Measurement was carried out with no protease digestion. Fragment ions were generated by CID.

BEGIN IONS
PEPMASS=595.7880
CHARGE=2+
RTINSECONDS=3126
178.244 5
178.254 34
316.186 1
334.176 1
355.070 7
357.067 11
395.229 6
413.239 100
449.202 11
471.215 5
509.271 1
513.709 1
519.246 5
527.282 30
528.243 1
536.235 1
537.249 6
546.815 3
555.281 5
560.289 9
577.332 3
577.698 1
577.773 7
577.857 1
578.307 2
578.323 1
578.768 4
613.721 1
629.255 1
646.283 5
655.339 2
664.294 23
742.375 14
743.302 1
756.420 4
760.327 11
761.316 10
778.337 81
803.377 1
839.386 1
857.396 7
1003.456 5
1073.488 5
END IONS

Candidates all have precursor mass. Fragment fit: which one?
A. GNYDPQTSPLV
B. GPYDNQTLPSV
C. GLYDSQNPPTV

The answer is C, GLYDSQNPPTV. A count of matched b and y ions gives 1 for A, 1 for B and 12 for C.

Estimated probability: 99%
Ions assigned: 316.186 y3 +PTV; 413.239 y4 +P; 527.282 y5 +N; 655.339 y6 +Q; 742.375 y7 +S; 857.396 y8 +D; 334.176 b3 +GLY; 449.202 b4 +D; 536.235 b5 +S; 664.294 b6 +Q; 778.337 b7 +N; 1073.488 b10 +PPT; 395.229 y4-H2O; 509.271 y5-H2O; 839.386 y8-H2O; 646.283 b6-H2O; 760.327 b7-H2O; 761.316 b7-NH3